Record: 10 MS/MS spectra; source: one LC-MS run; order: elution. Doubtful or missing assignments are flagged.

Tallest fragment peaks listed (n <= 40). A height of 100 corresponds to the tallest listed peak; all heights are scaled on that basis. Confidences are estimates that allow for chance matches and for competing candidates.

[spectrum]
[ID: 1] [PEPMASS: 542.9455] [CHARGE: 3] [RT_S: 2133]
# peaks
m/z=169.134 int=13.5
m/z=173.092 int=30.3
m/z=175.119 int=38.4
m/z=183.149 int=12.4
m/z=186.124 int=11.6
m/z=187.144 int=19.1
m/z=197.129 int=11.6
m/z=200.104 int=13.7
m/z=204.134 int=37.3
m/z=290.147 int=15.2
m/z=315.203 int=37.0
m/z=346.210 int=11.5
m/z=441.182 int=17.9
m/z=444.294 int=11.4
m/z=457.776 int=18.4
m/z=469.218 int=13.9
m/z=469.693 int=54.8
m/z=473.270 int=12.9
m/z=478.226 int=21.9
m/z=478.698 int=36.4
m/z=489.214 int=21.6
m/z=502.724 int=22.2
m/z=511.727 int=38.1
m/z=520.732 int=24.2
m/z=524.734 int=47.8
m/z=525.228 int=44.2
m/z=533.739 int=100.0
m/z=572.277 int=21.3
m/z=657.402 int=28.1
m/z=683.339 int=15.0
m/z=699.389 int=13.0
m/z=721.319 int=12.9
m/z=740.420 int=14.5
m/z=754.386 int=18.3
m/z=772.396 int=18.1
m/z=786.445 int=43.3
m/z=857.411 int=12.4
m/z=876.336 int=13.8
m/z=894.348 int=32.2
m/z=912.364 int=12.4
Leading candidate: TAAGRDPVSPW[+15.9949]GTPAK
ID confidence: very low, 35%
Other contenders: anything else, moderate, 65%
Fragment matches: 173.092 -> b2, 315.203 -> y3, 473.270 -> y5, 572.277 -> b6, 754.386 -> y7-H2O, 772.396 -> y7

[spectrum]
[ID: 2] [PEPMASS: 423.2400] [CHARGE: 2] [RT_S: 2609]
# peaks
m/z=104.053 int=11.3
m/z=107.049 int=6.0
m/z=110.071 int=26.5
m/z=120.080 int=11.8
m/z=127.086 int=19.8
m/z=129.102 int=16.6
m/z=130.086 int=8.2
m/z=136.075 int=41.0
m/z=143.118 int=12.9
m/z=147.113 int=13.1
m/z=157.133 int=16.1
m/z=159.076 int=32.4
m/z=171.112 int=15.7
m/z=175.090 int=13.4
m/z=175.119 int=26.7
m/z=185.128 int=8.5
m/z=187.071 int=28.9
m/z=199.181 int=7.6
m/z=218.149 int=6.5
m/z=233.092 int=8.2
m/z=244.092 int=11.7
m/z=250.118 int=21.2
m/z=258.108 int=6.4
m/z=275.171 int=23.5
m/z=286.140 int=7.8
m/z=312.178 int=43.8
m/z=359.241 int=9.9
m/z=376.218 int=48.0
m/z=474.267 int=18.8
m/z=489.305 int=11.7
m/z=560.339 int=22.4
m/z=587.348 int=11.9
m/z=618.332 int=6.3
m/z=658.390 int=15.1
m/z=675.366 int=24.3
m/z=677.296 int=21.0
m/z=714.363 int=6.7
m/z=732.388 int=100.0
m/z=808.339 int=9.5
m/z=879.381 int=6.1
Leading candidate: IGDAITGAK
ID confidence: very high, 99%
Modifications: none
Formula: C36H64N10O13
Calculated monoisotopic mass: 844.4654 Da
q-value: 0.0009
Taxon: Cupriavidus metallidurans
Residues whose order the peaks leave open: none
Fragment matches: 129.102 -> y1-H2O, 130.086 -> y1-NH3, 143.118 -> a2, 147.113 -> y1, 171.112 -> b2, 218.149 -> y2, 244.092 -> int(GDA), 275.171 -> y3, 286.140 -> b3, 376.218 -> y4, 489.305 -> y5, 560.339 -> y6, 675.366 -> y7, 732.388 -> y8

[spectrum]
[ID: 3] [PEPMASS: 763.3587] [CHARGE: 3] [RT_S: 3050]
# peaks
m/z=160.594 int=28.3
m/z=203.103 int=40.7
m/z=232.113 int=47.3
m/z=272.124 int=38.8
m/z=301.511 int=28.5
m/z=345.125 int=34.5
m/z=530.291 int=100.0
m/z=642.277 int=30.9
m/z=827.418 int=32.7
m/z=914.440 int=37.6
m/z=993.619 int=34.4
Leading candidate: TTC[+57.0215]VATM[+15.9949]VNAGHAEN[+0.9840]ALPQSAK
ID confidence: very low, 30%
Other contenders: TTC[+57.0215]VATM[+15.9949]VN[+0.9840]AGHAENALPQSAK, very low, 30%; anything else, low, 40%
Fragment matches, taking the likeliest candidate: 203.103 -> b2, 345.125 -> b3-H2O, 530.291 -> y5

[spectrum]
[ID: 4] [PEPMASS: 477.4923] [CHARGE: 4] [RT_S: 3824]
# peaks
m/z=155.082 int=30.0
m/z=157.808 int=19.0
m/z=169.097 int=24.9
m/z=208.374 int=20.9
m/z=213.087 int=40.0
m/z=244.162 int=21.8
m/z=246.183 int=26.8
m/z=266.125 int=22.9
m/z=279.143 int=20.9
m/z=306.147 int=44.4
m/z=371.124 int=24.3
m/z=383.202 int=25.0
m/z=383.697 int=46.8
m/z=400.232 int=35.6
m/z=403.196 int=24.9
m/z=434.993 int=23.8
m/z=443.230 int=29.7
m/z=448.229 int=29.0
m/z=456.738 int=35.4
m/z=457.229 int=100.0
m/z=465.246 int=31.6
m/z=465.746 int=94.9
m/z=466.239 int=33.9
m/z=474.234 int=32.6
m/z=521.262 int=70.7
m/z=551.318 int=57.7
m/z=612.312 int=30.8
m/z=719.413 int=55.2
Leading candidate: KRDPN[+0.9840]GPFQM[+15.9949]PAYAAVK
ID confidence: high, 95%
Modifications: deamidation on N5 and oxidation on M10
Formula: C85H131N23O25S
Calculated monoisotopic mass: 1905.9407 Da
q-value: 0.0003
Taxon: Cupriavidus metallidurans
Residues whose order the peaks leave open: K1-D3, P4-N5, G6-P7, P11-A12, Y13-A15, V16-K17
Fragment matches: 155.082 -> int(GP), 169.097 -> int(PA), 213.087 -> int(DP), 246.183 -> y2, 306.147 -> int(AYA), 383.202 -> b3-NH3, 383.697 -> b7(2+), 400.232 -> b3, 448.229 -> b8-H2O(2+), 457.229 -> b8(2+), 474.234 -> int(PAYAA), 521.262 -> b9(2+), 551.318 -> y5, 612.312 -> b5, 719.413 -> y7

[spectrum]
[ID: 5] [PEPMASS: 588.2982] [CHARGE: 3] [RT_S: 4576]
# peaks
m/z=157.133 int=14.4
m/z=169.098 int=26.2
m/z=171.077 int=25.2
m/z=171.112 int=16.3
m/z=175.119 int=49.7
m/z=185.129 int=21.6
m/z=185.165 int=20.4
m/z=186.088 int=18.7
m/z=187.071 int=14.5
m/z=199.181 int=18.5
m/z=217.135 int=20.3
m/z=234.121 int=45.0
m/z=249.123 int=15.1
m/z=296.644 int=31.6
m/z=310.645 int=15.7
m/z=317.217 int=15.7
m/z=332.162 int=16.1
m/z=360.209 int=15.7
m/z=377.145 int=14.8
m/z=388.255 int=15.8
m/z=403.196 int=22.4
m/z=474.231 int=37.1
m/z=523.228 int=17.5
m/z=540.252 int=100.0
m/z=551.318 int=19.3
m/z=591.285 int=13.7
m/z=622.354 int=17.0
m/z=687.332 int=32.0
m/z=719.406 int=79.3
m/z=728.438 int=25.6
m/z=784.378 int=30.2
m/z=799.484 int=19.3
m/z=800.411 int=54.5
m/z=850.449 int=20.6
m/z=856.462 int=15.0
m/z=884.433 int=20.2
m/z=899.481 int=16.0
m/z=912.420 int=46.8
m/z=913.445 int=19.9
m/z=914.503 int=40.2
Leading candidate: RDPNGPFQMPAYAAVK at M+1
ID confidence: very high, 99%
Modifications: none
Formula: C79H120N22O22S
Calculated monoisotopic mass: 1760.8668 Da
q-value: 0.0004
Taxon: Cupriavidus metallidurans
Residues whose order the peaks leave open: R1-G5, P6-F7, A14-K16
Fragment matches: 310.645 -> b6-NH3(2+), 317.217 -> y3, 332.162 -> int(PAY), 360.209 -> y7(2+), 388.255 -> y4, 403.196 -> int(PAYA), 474.231 -> int(PAYAA), 523.228 -> b5-NH3, 540.252 -> b5, 551.318 -> y5, 622.354 -> y6, 719.406 -> y7, 784.378 -> b7, 850.449 -> y8

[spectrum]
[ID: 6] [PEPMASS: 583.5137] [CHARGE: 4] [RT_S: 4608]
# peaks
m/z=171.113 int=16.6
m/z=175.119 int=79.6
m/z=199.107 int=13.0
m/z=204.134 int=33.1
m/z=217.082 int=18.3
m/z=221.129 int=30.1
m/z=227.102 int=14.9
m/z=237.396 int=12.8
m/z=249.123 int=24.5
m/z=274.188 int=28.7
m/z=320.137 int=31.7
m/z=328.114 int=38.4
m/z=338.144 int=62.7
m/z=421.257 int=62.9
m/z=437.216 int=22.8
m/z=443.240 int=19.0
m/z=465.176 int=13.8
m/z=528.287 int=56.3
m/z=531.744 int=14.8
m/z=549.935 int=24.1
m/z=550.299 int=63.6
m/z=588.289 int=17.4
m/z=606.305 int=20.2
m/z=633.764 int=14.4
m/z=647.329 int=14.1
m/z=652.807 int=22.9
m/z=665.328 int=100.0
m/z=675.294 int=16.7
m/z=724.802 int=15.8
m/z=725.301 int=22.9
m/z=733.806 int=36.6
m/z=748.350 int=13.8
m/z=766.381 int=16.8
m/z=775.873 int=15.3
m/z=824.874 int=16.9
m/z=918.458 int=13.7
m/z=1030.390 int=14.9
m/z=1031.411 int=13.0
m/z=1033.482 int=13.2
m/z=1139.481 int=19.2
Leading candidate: EAHVYC[+57.0215]EIHPN[+0.9840]DVTDEFVR
ID confidence: high, 90%
Modifications: carbamidomethylation on C6 and deamidation on N11
Formula: C101H147N27O35S
Calculated monoisotopic mass: 2330.0274 Da
Taxon: Cupriavidus metallidurans
Residues whose order the peaks leave open: E1-H3, Y5-D12
Fragment matches: 175.119 -> y1, 217.082 -> int(TD), 274.188 -> y2, 320.137 -> b3-H2O, 328.114 -> int(PN[+0.9840]D), 338.144 -> b3, 421.257 -> y3, 437.216 -> b4, 465.176 -> int(HPN[+0.9840]D), 550.299 -> y4, 665.328 -> y5, 724.802 -> b12-H2O(2+), 725.301 -> b12-H2O(2+)+i, 733.806 -> b12(2+), 766.381 -> y6

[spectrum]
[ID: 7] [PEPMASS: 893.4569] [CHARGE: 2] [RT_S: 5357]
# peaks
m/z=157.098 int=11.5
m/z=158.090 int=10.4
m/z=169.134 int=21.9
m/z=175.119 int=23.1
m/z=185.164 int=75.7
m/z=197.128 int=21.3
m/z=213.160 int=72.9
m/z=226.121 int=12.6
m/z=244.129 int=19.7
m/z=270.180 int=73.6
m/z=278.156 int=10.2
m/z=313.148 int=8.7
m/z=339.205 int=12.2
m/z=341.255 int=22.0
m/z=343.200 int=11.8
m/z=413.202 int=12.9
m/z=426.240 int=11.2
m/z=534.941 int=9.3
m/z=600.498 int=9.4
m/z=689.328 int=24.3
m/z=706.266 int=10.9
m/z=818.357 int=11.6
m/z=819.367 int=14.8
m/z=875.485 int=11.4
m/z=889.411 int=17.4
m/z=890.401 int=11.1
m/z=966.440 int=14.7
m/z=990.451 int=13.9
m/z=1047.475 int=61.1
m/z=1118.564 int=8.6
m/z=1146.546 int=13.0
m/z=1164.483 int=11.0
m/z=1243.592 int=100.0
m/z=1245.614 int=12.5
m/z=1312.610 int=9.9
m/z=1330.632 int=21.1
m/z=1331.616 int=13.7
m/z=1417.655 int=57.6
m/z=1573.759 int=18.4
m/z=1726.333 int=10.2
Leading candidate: LVGVSSPVGTAELH[+15.9949]EM[+15.9949]K
ID confidence: low, 50%
Other contenders: anything else, low, 50%
Fragment matches: 157.098 -> int(VG), 169.134 -> int(PV-CO), 185.164 -> a2, 197.128 -> int(PV), 213.160 -> b2, 244.129 -> int(GVS), 270.180 -> b3, 689.328 -> y5, 818.357 -> y6, 889.411 -> y7, 990.451 -> y8, 1047.475 -> y9, 1146.546 -> y10, 1243.592 -> y11, 1312.610 -> y12-H2O, 1330.632 -> y12, 1417.655 -> y13, 1573.759 -> y15

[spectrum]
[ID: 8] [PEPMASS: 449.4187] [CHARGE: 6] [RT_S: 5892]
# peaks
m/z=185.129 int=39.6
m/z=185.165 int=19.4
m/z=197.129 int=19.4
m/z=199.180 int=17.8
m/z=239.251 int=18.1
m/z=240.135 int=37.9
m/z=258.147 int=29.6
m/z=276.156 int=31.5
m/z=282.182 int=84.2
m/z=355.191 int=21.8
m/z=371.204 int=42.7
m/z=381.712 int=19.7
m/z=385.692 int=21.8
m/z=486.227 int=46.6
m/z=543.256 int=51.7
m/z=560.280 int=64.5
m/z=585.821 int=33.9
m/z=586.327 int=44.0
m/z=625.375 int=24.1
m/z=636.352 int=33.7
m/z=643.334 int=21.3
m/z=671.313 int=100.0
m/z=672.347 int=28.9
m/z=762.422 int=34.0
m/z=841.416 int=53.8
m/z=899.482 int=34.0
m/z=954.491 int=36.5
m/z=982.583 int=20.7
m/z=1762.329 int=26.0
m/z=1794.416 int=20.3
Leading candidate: RVDDGQVAIPALLATSAIHHHLVEK at M+1
ID confidence: very high, 99%
Modifications: none
Formula: C119H196N36O35
Calculated monoisotopic mass: 2689.4664 Da
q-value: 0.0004
Taxon: Cupriavidus metallidurans
Residues whose order the peaks leave open: R1-D3, P10-A14, S16-I18, H21-V23, E24-K25
Fragment matches: 185.129 -> int(AI), 258.147 -> y2-H2O, 276.156 -> y2, 282.182 -> int(AIP), 371.204 -> b3, 381.712 -> y6(2+), 385.692 -> b7(2+), 486.227 -> b4, 543.256 -> b5, 585.821 -> y10(2+), 586.327 -> y10(2+)+i, 625.375 -> y5, 636.352 -> y11(2+), 671.313 -> b6, 762.422 -> y6, 841.416 -> b8, 899.482 -> y7, 954.491 -> b9

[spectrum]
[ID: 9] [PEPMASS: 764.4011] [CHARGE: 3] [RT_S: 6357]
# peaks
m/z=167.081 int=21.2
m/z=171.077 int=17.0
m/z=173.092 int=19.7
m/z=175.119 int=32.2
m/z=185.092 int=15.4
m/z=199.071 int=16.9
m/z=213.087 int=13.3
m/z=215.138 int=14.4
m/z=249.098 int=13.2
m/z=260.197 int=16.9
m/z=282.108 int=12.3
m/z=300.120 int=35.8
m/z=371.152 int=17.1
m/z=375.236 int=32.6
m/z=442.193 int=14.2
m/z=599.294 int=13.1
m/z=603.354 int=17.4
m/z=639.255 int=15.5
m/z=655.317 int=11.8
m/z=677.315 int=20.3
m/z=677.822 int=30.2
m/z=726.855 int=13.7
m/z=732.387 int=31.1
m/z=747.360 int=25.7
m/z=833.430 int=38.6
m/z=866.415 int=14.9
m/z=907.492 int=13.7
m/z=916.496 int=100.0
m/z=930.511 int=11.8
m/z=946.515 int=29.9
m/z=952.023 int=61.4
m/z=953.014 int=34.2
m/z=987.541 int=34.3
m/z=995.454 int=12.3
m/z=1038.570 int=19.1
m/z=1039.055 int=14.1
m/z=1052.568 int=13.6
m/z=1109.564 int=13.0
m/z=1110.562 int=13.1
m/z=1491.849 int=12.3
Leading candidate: N[+0.9840]TTAAPSRPATLYLTELDVTR
ID confidence: high, 90%
Modifications: deamidation on N1
Formula: C99H163N27O35
Calculated monoisotopic mass: 2290.1805 Da
Taxon: Cupriavidus metallidurans
Residues whose order the peaks leave open: N1-T3, P6-L12, L17-D18, V19-T20
Fragment matches: 167.081 -> int(PS-H2O), 173.092 -> int(TA), 175.119 -> y1, 185.092 -> int(PS), 199.071 -> b2-H2O, 215.138 -> int(TL), 300.120 -> b3-H2O, 371.152 -> b4-H2O, 375.236 -> y3, 442.193 -> b5-H2O, 603.354 -> y5, 732.387 -> y6, 833.430 -> y7, 907.492 -> y16-H2O(2+), 916.496 -> y16(2+), 946.515 -> y8, 952.023 -> y17(2+), 987.541 -> y18(2+), 1109.564 -> y9, 1110.562 -> y9+i

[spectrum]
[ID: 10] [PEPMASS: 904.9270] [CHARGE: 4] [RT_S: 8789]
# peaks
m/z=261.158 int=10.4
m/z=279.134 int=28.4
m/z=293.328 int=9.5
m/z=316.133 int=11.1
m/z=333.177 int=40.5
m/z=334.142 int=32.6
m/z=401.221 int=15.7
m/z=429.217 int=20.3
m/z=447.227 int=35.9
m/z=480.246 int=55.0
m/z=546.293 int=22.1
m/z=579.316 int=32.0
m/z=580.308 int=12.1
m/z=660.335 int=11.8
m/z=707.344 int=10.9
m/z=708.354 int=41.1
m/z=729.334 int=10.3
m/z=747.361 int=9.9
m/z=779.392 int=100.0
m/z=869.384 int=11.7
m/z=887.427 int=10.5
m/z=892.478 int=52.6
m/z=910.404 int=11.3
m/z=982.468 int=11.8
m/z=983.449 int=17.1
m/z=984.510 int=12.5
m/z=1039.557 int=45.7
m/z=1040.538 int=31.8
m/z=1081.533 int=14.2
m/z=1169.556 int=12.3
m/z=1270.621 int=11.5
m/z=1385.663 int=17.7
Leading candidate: VM[+15.9949]SLVNSTPEFTEQHLVTN[+0.9840]GC[+57.0215]SEFLAEVFGEK
ID confidence: moderate, 80%
Other contenders: anything else, very low, 20%
Fragment matches: 261.158 -> int(FL), 316.133 -> b3-H2O, 333.177 -> y3, 334.142 -> b3, 429.217 -> b4-H2O, 447.227 -> b4, 480.246 -> y4, 546.293 -> b5, 579.316 -> y5, 660.335 -> b6, 708.354 -> y6, 747.361 -> b7, 779.392 -> y7, 892.478 -> y8, 1039.557 -> y9

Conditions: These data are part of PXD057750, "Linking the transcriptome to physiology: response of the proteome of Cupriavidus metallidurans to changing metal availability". The sample was prepared from Cupriavidus metallidurans CH34. Sample details: medium: Tris-buffered mineral salt medium with sodium gluconate. The peptides come from proteins digested with trypsin. Spectra were recorded on Orbitrap Exploris 480 using HCD fragmentation.